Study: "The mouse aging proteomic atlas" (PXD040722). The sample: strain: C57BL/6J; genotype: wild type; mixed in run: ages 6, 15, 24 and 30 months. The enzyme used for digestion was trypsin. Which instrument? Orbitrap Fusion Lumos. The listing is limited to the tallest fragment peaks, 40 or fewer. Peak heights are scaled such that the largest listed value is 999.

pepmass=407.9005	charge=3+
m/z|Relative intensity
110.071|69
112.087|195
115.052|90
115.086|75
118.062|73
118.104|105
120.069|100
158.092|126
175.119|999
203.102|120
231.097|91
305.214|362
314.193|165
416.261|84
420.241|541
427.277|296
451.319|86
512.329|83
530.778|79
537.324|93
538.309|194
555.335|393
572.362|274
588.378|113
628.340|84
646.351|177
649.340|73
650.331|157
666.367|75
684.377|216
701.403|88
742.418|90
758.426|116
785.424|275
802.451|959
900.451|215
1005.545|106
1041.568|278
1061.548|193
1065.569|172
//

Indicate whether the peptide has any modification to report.
Yes, it has a TMTpro tag on the N-terminus.

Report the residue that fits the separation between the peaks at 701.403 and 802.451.
The distance between the peaks is 101.048, which fits the residue mass of threonine (T), 101.048.

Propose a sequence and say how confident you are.
  (tmtpro)-DTEQLRR, very strong

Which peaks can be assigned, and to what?
Imm-R-17 (112.087); y1-17 (158.092); y1 (175.119); internal TE-28 (203.102); internal TE (231.097); intact tag (305.214); y2-17 (314.193); b1 (420.241); y3-17 (427.277); y4-17 (555.335); y4 (572.362); b3 (650.331); y5-17 (684.377); y5 (701.403); y6-17 (785.424); y6 (802.451)